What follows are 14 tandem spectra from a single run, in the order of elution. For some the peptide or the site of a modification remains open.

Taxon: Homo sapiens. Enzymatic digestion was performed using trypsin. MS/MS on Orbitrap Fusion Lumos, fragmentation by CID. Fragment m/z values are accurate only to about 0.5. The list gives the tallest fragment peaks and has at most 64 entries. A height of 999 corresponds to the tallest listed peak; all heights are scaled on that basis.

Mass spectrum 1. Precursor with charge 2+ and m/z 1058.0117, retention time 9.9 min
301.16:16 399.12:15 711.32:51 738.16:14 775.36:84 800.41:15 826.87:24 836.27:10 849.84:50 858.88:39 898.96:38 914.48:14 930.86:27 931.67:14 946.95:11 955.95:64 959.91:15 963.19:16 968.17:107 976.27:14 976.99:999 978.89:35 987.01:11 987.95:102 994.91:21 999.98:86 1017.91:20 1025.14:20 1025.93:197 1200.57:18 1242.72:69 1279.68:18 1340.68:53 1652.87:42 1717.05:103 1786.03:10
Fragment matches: 399.12 [y3 +S[Phospho]GR]; 836.27 [y7]; 1340.68 [y12]; 898.96 [y14++ +VK[TMT6plex]]; 775.36 [b4]; 1279.68 [b9]; 1717.05 [b13]; 858.88 [b13++]; 1242.72 [y12-H3PO4]; 1786.03 [b14-H3PO4]
Top hit: [Acetyl]-M[Oxidation]EVK[TMT6plex]PPPGRPQPDS[Phospho]GR (confidence 90%)
Modified residues: acetylation on the N-terminus, oxidation on M1, a TMT 6/10/11-plex tag on K4 and phosphorylation on S14

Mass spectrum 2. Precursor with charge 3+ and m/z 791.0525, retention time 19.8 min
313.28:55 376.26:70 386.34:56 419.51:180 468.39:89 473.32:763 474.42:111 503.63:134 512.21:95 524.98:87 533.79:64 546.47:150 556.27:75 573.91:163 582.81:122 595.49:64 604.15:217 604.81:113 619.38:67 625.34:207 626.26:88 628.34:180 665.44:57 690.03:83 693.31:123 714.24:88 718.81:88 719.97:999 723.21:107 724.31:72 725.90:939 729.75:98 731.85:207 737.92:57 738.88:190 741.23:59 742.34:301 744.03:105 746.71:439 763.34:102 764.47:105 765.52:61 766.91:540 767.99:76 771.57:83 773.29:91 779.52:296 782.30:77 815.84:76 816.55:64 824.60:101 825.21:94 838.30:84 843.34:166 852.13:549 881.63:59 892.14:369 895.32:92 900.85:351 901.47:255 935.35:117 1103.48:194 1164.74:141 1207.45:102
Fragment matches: 376.26 [y1 +K[TMT6plex]]; 473.32 [y2 +P]; 741.23 [y4 +ST[Phospho]]; 838.30 [y5 +P]; 895.32 [y6 +G]; 1207.45 [y9 +PSQ]; 825.21 [y13++]; 881.63 [y14++ +L]; 386.34 [b1 +[TMT6plex]-R]; 935.35 [b6]; 468.39 [b6++]; 1164.74 [b8 +TQ]; 738.88 [b11++ +PSQ]; 556.27 [y3-H3PO4]; 595.49 [y9-H2O++]; 619.38 [y10-H3PO4++]; 625.34 [b4-H3PO4]; 313.28 [b4-H3PO4++]; 419.51 [b6-H3PO4++]; 533.79 [b8-H3PO4++]; 573.91 [b8-H2O++]; 690.03 [b11-H3PO4++]; 766.91 [b13-H3PO4++]; 900.85 [b15-H3PO4++]; 512.21 [y7++ or b3-H3PO4]; 582.81 [b8++ or b9-H3PO4++]; 718.81 [y11++ or b12-H3PO4++]; 474.42 [y2 iso1]; 626.26 [b4-H3PO4 iso1]
Top hit: [TMT6plex]-RGS[Phospho]LPDTQPSQGPST[Phospho]PK[TMT6plex] (confidence 65%); or [TMT6plex]-RGS[Phospho]LPDTQPSQGPS[Phospho]TPK[TMT6plex] (confidence 30%)

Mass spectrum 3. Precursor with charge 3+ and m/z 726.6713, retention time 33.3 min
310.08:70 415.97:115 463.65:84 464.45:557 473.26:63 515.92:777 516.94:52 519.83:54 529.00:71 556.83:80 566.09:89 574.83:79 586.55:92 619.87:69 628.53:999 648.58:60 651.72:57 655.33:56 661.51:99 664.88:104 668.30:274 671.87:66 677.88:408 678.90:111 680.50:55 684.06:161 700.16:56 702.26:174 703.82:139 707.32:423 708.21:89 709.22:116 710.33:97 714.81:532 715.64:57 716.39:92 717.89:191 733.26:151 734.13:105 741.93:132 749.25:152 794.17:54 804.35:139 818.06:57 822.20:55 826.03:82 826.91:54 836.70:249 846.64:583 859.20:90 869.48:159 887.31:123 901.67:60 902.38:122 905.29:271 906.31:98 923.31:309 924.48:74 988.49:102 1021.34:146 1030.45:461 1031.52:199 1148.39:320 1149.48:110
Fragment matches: 733.26 [y6]; 804.35 [y7 +A]; 1030.45 [y9 +PE]; 515.92 [y9++]; 628.53 [y11++ +PQ]; 671.87 [y12++ +S]; 749.25 [b5]; 923.31 [b7 +SS]; 1148.39 [b9 +PQ]; 822.20 [b14++]; 741.93 [y14-H2O++]; 905.29 [b7-H2O]; 906.31 [b7-H2O iso1]; 924.48 [b7 iso1]; 1031.52 [y9 iso1]; 1149.48 [b9 iso1]
Top hit: [TMT6plex]-SS[Phospho]PPASSPQPEAPTSSWR (confidence 80%); or another sequence or form (confidence 20%)

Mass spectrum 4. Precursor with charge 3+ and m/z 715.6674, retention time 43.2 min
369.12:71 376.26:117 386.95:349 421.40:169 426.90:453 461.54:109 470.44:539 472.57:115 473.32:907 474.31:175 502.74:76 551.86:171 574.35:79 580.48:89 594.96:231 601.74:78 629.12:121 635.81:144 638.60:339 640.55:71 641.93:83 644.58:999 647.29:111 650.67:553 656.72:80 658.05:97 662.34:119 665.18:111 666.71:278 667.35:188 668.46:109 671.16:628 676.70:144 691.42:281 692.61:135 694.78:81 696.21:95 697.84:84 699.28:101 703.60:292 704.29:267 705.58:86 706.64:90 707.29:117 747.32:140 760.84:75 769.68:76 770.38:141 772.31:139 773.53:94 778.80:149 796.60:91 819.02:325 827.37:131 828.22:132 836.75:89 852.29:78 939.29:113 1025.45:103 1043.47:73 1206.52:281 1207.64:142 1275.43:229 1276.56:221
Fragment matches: 376.26 [y1 +K[TMT6plex]]; 473.32 [y2 +P]; 574.35 [y3 +T]; 772.31 [y5 +PT]; 386.95 [y5++]; 939.29 [y6 +S[Phospho]]; 470.44 [y6++]; 551.86 [y7++ +Y]; 650.67 [y9++ +PT]; 694.78 [y10++ +S]; 1043.47 [b7]; 1206.52 [b8 +Y]; 421.40 [y6-H3PO4++]; 502.74 [y7-H3PO4++]; 601.74 [y9-H3PO4++]; 747.32 [b5-H3PO4]; 827.37 [b5-H2O]; 1025.45 [b7-H2O]; 594.96 [b8-H2O++]; 638.60 [b9-H3PO4++]; 836.75 [b12++ or b13-H3PO4++]; 474.31 [y2 iso1]; 1207.64 [b8 iso1]
Top hit: [TMT6plex]-YS[Phospho]PTSPTYS[Phospho]PTTPK[TMT6plex] (confidence 35%); or [TMT6plex]-YS[Phospho]PTSPTYSPT[Phospho]TPK[TMT6plex] (confidence 20%); or [TMT6plex]-YS[Phospho]PTSPTYSPTT[Phospho]PK[TMT6plex] (confidence 10%); or [TMT6plex]-YSPTS[Phospho]PTYS[Phospho]PTTPK[TMT6plex] (confidence 5%); or another sequence or form (confidence 30%)

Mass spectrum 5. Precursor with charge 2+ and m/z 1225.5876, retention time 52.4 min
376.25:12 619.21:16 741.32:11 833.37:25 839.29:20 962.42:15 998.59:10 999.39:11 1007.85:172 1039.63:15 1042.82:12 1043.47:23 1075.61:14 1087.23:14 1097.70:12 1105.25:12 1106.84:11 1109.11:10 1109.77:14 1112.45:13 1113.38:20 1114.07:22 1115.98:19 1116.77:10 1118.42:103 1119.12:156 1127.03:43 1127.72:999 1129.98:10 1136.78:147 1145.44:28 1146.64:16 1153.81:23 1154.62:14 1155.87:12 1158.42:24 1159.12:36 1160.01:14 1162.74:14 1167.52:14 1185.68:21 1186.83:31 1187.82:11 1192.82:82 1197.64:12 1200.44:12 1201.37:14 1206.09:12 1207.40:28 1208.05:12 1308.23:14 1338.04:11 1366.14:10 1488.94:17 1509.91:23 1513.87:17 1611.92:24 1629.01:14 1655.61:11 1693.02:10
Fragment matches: 833.37 [y6]; 1611.92 [y13]; 839.29 [b5]; 1513.87 [y13-H3PO4]; 741.32 [b5-H3PO4]; 1039.63 [b8-H3PO4]
Top hit: [TMT6plex]-AS[Phospho]QSRPNSS[Phospho]ALETLGGEK[TMT6plex] (confidence 30%); or [TMT6plex]-AS[Phospho]QSRPNS[Phospho]SALETLGGEK[TMT6plex] (confidence 25%); or [TMT6plex]-ASQS[Phospho]RPNSS[Phospho]ALETLGGEK[TMT6plex] (confidence 20%); or [TMT6plex]-ASQS[Phospho]RPNS[Phospho]SALETLGGEK[TMT6plex] (confidence 15%)

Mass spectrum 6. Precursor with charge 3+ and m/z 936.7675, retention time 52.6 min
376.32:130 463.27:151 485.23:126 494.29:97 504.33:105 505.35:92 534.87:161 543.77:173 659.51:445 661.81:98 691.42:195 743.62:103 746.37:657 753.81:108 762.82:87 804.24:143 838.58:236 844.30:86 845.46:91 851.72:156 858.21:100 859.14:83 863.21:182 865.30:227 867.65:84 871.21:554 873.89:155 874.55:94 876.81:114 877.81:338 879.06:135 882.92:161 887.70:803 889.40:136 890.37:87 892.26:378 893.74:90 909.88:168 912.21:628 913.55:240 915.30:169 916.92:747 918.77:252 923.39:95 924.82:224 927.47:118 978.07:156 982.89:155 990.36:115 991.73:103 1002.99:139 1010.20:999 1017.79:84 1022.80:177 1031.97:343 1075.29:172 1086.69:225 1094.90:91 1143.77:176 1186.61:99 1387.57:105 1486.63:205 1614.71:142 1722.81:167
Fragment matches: 376.32 [y1 +K[TMT6plex]]; 463.27 [y2 +S]; 659.51 [y4 +PV]; 746.37 [y5 +S]; 845.46 [y6 +V]; 661.81 [y10++]; 1387.57 [b10]; 1486.63 [b11 +V]; 1614.71 [b12 +Q]; 851.72 [b13++ +S]; 924.82 [b14++ +M[Oxidation]]; 1031.97 [b16++ +DV]; 923.39 [b6-H2O]; 1075.29 [b18-H3PO4++ or b17++]
Top hit: [TMT6plex]-SNS[Phospho]LDDSTEEVQSM[Oxidation]DVSPVSK[TMT6plex] (confidence 60%); or [TMT6plex]-S[Phospho]NSLDDSTEEVQSM[Oxidation]DVSPVSK[TMT6plex] (confidence 20%); or [TMT6plex]-SNSLDDS[Phospho]TEEVQSM[Oxidation]DVSPVSK[TMT6plex] (confidence 10%); or [TMT6plex]-SNSLDDST[Phospho]EEVQSM[Oxidation]DVSPVSK[TMT6plex] (confidence 5%)

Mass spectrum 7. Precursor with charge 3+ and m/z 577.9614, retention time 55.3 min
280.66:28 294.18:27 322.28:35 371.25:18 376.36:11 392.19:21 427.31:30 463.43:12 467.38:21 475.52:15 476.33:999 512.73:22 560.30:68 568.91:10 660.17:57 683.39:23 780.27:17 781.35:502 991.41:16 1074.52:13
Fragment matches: 560.30 [y3 +PSK[TMT6plex]]; 280.66 [y3++]; 476.33 [y6++ +PLT[Phospho]]; 781.35 [b5]; 991.41 [b7 +PL]; 322.28 [y4-H3PO4++]; 427.31 [y6-H3PO4++]; 467.38 [y6-H2O++]; 683.39 [b5-H3PO4]; 1074.52 [b8-H3PO4]
Top hit: [TMT6plex]-SSS[Phospho]PIPLT[Phospho]PSK[TMT6plex] (confidence 65%); or [TMT6plex]-SS[Phospho]SPIPLT[Phospho]PSK[TMT6plex] (confidence 20%); or [TMT6plex]-S[Phospho]SSPIPLT[Phospho]PSK[TMT6plex] (confidence 15%)

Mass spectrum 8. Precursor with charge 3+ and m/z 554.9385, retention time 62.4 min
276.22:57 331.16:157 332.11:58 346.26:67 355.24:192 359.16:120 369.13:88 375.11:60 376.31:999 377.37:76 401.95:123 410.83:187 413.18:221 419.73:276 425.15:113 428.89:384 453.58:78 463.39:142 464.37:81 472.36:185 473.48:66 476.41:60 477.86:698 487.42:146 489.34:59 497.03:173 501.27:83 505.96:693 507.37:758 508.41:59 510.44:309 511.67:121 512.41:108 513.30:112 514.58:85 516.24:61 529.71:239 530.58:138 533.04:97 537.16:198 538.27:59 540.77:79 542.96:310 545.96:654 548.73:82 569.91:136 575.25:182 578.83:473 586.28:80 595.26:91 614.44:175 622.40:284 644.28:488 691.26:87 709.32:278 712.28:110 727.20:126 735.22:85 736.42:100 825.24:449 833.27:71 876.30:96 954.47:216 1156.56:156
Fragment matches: 376.31 [y1 +K[TMT6plex]]; 507.37 [y2 +M]; 622.40 [y3 +D]; 709.32 [y4 +S]; 355.24 [y4++]; 419.73 [y5++ +E]; 476.41 [y6++ +L]; 533.04 [y7++ +L]; 712.28 [b4]; 413.18 [b5++ +L]; 954.47 [b6 +E]; 477.86 [b6++]; 1156.56 [b8 +SD]; 578.83 [b8++]; 644.28 [b9++ +M]; 489.34 [y2-H2O]; 410.83 [y5-H2O++]; 501.27 [b3-H3PO4]; 614.44 [b4-H3PO4]; 428.89 [b6-H3PO4++]; 472.36 [b7-H3PO4++]; 529.71 [b8-H3PO4++]; 569.91 [b8-H2O++]; 595.26 [b9-H3PO4++]; 512.41 [b7-H2O++ or b2]; 377.37 [y1 iso1]; 508.41 [y2 iso1]
Top hit: [TMT6plex]-DS[Phospho]SLLESDMK[TMT6plex] (confidence 65%); or [TMT6plex]-DSS[Phospho]LLESDMK[TMT6plex] (confidence 35%)

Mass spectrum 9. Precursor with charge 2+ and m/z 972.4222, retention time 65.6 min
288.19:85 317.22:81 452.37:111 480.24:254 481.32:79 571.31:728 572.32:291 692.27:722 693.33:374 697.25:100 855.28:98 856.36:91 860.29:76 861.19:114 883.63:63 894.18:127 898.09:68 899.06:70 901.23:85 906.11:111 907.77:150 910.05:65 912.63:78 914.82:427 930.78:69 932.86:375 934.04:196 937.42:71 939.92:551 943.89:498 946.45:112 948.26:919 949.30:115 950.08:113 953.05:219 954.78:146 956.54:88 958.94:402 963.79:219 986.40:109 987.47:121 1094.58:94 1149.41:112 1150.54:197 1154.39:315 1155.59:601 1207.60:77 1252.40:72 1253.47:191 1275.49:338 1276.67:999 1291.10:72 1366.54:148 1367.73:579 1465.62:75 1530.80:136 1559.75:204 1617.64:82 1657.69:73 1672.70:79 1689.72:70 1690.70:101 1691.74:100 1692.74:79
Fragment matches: 288.19 [y2 +LR]; 571.31 [y5 +PGE]; 1252.40 [y10]; 1367.73 [y11 +D]; 317.22 [b1 +[TMT6plex]-S]; 480.24 [b2 +Y]; 692.27 [b4 +PD]; 855.28 [b5 +Y]; 986.40 [b6 +M]; 1149.41 [b7 +Y]; 697.25 [y7-H3PO4]; 860.29 [y8-H3PO4]; 1154.39 [y10-H3PO4]; 1366.54 [y12-H3PO4]; 1275.49 [b9-H3PO4]; 452.37 [a2]; 481.32 [b2 iso1]; 572.32 [y5 iso1]; 693.33 [b4 iso1]
Top hit: [TMT6plex]-SYPDYMYGS[Phospho]PGELR (confidence 99%)
Modified residues: a TMT 6/10/11-plex tag on the N-terminus and phosphorylation on S9

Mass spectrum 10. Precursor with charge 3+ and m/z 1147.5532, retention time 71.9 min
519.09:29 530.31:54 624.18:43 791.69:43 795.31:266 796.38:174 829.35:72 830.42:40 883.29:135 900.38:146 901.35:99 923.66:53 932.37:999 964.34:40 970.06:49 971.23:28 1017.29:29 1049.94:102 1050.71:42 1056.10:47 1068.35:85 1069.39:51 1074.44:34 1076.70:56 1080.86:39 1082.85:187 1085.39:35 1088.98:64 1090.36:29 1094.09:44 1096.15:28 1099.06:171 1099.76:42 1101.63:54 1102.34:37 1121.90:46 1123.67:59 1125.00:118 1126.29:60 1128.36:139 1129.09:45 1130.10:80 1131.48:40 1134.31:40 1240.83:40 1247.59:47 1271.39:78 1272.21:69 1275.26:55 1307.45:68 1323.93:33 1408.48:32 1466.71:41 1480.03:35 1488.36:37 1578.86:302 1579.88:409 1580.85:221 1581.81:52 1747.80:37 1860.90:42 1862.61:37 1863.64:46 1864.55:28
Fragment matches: 530.31 [y4]; 795.31 [y7 +PPA]; 883.29 [y16++]; 1862.61 [y17 +P]; 932.37 [y17++]; 1101.63 [y20++ +PEL]; 1130.10 [y21++ +G]; 829.35 [b7]; 900.38 [b8 +A]; 1578.86 [b15]; 1131.48 [y10-H2O]; 1080.86 [y21-H3PO4++]; 970.06 [b19-H2O++]; 1088.98 [b21-H2O++]; 796.38 [y7 iso1]; 830.42 [b7 iso1]; 901.35 [b8 iso1]; 1863.64 [y17 iso1]
Top hit: [TMT6plex]-VAESAAAAPQGGPELPPSPAS[Phospho]PPEQPPAPEER (confidence 85%); or [TMT6plex]-VAESAAAAPQGGPELPPS[Phospho]PASPPEQPPAPEER (confidence 5%)
Modified residues: a TMT 6/10/11-plex tag on the N-terminus and phosphorylation on S21

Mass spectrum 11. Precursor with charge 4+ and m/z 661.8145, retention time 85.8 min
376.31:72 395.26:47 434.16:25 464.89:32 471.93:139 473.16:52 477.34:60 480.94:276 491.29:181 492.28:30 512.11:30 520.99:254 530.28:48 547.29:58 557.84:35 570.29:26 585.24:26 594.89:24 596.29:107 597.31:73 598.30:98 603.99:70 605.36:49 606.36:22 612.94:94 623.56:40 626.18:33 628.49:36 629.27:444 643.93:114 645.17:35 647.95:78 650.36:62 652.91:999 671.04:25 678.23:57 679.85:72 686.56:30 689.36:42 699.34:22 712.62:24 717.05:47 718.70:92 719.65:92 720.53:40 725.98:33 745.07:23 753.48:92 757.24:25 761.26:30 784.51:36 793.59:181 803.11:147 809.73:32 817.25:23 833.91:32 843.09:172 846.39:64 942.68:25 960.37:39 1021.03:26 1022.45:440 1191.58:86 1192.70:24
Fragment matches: 376.31 [y1 +K[TMT6plex]]; 491.29 [y2 +D]; 520.99 [y7++]; 643.93 [y9++ +FV]; 598.30 [b4]; 753.48 [b12++]; 803.11 [b13++ +V]; 1022.45 [y7-H2O]; 471.93 [y7-H3PO4++]; 594.89 [y9-H3PO4++]; 717.05 [y11-H3PO4++]; 492.28 [y2 iso1]
Top hit: [TMT6plex]-ASPITNDGEDEFVPS[Phospho]DGLDK[TMT6plex] (confidence 90%); or [TMT6plex]-AS[Phospho]PITNDGEDEFVPSDGLDK[TMT6plex] (confidence 5%)
Modified residues: a TMT 6/10/11-plex tag on the N-terminus, phosphorylation on S15 and a TMT 6/10/11-plex tag on K20

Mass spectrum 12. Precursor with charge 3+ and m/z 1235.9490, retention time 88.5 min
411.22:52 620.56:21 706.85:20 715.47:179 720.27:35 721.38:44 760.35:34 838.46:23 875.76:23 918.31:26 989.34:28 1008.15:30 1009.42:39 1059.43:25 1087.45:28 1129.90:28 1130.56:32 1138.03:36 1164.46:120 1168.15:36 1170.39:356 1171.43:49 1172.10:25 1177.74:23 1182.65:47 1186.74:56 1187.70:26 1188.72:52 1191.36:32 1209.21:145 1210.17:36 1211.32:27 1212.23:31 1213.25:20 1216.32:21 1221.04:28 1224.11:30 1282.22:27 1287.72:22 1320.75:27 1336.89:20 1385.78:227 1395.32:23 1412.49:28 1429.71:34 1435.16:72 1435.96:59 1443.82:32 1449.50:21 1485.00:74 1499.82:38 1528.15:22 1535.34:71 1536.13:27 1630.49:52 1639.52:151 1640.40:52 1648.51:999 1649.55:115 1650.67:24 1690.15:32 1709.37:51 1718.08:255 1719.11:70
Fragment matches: 760.35 [y7]; 715.47 [y13++]; 1009.42 [y19++]; 1385.78 [y26++]; 1435.16 [y27++ +V]; 1485.00 [y28++ +V]; 1535.34 [y29++ +T]; 1648.51 [y31++ +PE]; 411.22 [b1 +[TMT6plex]-T[Phospho]]; 1059.43 [y10-H2O]; 1639.52 [y31-H2O++]; 720.27 [b4-H2O]; 838.46 [b6-H3PO4]; 1168.15 [b20-H3PO4++]
Top hit: [TMT6plex]-T[Phospho]PETVVPTALELQPSTSTDRPVTSEPTSQATR (confidence 90%)
Modified residues: a TMT 6/10/11-plex tag on the N-terminus and phosphorylation on T1

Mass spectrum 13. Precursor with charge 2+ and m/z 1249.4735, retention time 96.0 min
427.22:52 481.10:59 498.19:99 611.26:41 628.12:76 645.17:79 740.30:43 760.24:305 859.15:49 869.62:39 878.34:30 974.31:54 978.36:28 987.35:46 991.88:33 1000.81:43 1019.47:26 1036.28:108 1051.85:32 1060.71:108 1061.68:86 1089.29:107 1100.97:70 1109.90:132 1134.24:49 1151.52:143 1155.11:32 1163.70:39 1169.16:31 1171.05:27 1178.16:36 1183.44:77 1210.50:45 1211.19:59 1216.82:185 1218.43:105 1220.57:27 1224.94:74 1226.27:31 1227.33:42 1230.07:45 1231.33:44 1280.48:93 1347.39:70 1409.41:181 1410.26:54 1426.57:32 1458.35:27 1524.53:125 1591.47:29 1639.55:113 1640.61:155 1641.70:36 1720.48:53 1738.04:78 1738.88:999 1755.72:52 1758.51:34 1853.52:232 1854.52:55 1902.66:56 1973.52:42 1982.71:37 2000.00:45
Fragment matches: 427.22 [y3 +M[Oxidation]FN]; 498.19 [y4 +A]; 645.17 [y5 +F]; 760.24 [y6 +D]; 859.15 [y7 +V]; 974.31 [y8 +D]; 1089.29 [y9 +D]; 1218.43 [y10 +E]; 1347.39 [y11 +E]; 1591.47 [y13 +DE]; 1758.51 [y14 +S[Phospho]]; 611.26 [b3 +[TMT6plex]-YFA]; 740.30 [b4 +E]; 1151.52 [b7 +S[Phospho]DE]; 1280.48 [b8 +E]; 1409.41 [b9 +E]; 1524.53 [b10 +D]; 1639.55 [b11 +D]; 1738.88 [b12 +V]; 1853.52 [b13 +D]; 481.10 [y4-NH3]; 628.12 [y5-NH3]; 1458.35 [y12-H2O]; 1426.57 [b10-H3PO4]; 1640.61 [b12-H3PO4]; 1720.48 [b12-H2O]; 1755.72 [b13-H3PO4]; 1902.66 [b14-H3PO4]; 1982.71 [b14-H2O]; 1410.26 [b9 iso1]; 1641.70 [b12-H3PO4 iso1]; 1854.52 [b13 iso1]
Top hit: [TMT6plex]-YFAES[Phospho]DEEEDDVDFAM[Oxidation]FN (confidence 99%)
Modified residues: a TMT 6/10/11-plex tag on the N-terminus, phosphorylation on S5 and oxidation on M16

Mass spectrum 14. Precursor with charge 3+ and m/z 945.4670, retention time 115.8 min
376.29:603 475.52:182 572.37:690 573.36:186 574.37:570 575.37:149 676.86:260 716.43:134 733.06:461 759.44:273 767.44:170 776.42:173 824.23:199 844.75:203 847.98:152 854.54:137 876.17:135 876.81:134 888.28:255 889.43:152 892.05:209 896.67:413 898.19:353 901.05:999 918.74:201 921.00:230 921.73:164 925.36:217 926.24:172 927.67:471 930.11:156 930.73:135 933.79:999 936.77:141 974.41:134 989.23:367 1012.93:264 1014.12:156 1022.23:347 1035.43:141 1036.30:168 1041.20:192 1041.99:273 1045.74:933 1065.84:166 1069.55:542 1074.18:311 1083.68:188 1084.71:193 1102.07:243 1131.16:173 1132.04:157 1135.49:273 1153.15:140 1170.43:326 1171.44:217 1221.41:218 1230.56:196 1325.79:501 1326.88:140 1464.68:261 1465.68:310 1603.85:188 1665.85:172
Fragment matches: 376.29 [y1 +K[TMT6plex]]; 572.37 [y3 +PV]; 854.54 [y5 +TT[Phospho]]; 1170.43 [y8 +SDN]; 974.41 [y15++]; 759.44 [b5]; 888.28 [b6 +E]; 1035.43 [b7 +F]; 1464.68 [b11]; 733.06 [b11++]; 776.42 [b12++ +S]; 876.81 [b14++ +LS]; 933.79 [b15++ +D]; 767.44 [b12-H2O++]; 573.36 [y3 iso1]; 889.43 [b6 iso1]; 1171.44 [y8 iso1]
Top hit: [TMT6plex]-EVATEEFNSDISLSDNTT[Phospho]PVK[TMT6plex] (confidence 70%); or [TMT6plex]-EVATEEFNSDISLSDNT[Phospho]TPVK[TMT6plex] (confidence 15%)